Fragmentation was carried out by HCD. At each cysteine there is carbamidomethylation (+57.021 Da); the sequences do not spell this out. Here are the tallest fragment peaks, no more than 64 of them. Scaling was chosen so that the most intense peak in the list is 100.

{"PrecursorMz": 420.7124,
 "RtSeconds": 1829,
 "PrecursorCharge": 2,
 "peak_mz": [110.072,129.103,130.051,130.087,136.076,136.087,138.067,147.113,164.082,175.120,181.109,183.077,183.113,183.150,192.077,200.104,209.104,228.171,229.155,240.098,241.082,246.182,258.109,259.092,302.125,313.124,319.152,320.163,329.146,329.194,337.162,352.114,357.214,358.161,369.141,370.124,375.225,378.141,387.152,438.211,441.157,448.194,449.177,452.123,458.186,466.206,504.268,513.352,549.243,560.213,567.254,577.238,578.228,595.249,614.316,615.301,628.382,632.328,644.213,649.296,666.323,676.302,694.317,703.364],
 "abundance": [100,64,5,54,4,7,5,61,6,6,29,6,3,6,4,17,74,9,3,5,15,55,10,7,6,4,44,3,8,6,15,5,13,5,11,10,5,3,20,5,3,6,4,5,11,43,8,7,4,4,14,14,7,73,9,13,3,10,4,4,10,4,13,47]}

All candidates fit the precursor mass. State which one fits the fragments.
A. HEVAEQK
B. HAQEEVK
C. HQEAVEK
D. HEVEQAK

Candidate B, HAQEEVK.

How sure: fairly high, 90%
Annotation:
110.07,imm(H)
209.10,b2
595.25,b5
129.10,y1-H2O
147.11,y1
246.18,y2
130.09,y1-NH3
703.36,y6
319.15,b3-H2O
466.21,b4
181.11,a2
387.15,internal QEE
200.10,internal AQ
241.08,internal EE-H2O
337.16,b3
577.24,b5-H2O
567.25,a5
357.21,y3-H2O
694.32,b6
615.30,y5-NH3
369.14,internal QEE-H2O
458.19,internal AQEE
258.11,internal QE
666.32,a6
632.33,y5
228.17,y2-H2O
614.32,y5-H2O
329.15,internal AQE
504.27,y4
259.09,internal EE
578.23,b5-NH3
448.19,b4-H2O
438.21,a4
358.16,internal EEV
375.23,y3
240.10,internal QE-H2O
449.18,b4-NH3
676.30,b6-H2O
229.16,y2-NH3